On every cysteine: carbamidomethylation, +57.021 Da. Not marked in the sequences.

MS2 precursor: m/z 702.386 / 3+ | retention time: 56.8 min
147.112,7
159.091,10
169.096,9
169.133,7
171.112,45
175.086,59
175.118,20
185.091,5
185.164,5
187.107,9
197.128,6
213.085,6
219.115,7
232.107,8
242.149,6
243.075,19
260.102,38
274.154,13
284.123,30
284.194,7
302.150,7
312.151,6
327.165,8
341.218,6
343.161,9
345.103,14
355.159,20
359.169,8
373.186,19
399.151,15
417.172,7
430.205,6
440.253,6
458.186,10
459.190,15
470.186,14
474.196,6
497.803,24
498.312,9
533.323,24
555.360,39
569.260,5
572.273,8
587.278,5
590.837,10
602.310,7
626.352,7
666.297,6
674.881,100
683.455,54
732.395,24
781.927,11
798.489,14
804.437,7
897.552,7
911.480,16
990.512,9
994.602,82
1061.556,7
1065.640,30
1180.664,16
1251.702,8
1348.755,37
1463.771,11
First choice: AVIGW[+15.9949]VDPADAPVDKPGLLR
Confidence in the match: probable
Modified residues: oxidation on W5 | Calculated monoisotopic mass: 2104.1317 Da | Intensity explained: 76% | Backbone bonds with an ion: 15 of 19 | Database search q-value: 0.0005 | Source protein: Uncharacterized protein (PTTT1_LOCUS39300, A0A8J9SEX7) | Protein positions: 97-116 | Observed mass: 2104.136 Da
What each peak is:
147.112,7 <n/a>
159.091,10 <Imm-W>
169.096,9 <internal PA>
169.133,7 <internal PV-CO>
171.112,45 <b2>
175.086,59 <n/a>
175.118,20 <y1>
185.091,5 <internal DP-CO>
185.164,5 <n/a>
187.107,9 <n/a>
197.128,6 <internal PV>
213.085,6 <internal DP>
219.115,7 <n/a>
232.107,8 <internal GW[+15.9949]-CO>
242.149,6 <n/a>
243.075,19 <n/a>
260.102,38 <internal GW[+15.9949]>
274.154,13 <internal W[+15.9949]V-CO>
284.123,30 <internal DPA>
284.194,7 <b3>
302.150,7 <internal W[+15.9949]V>
312.151,6 <n/a>
327.165,8 <n/a>
341.218,6 <b4>
343.161,9 <n/a>
345.103,14 <n/a>
355.159,20 <internal PADA>
359.169,8 <internal GW[+15.9949]V>
373.186,19 <internal IGW[+15.9949]>
399.151,15 <internal DPAD>
417.172,7 <internal W[+15.9949]VD>
430.205,6 <n/a>
440.253,6 <internal PVDK>
458.186,10 <n/a>
459.190,15 <n/a>
470.186,14 <n/a>
474.196,6 <internal GW[+15.9949]VD>
497.803,24 <y9(2+)>
498.312,9 <n/a>
533.323,24 <y10(2+)>
555.360,39 <y5>
569.260,5 <n/a>
572.273,8 <n/a>
587.278,5 <n/a>
590.837,10 <y11(2+)>
602.310,7 <n/a>
626.352,7 <y12(2+)>
666.297,6 <n/a>
674.881,100 <y13(2+)>
683.455,54 <y6>
732.395,24 <y14(2+)>
781.927,11 <y15(2+)>
798.489,14 <y7>
804.437,7 <n/a>
897.552,7 <y8>
911.480,16 <y17(2+)>
990.512,9 <n/a>
994.602,82 <y9>
1061.556,7 <n/a>
1065.640,30 <y10>
1180.664,16 <y11>
1251.702,8 <y12>
1348.755,37 <y13>
1463.771,11 <y14>

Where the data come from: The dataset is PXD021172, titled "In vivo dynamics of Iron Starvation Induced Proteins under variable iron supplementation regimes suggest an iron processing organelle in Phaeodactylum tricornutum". Sample organism: Phaeodactylum tricornutum. Experimental condition: material: cells. Digestion enzyme: trypsin. Acquisition instrument: Q Exactive Plus.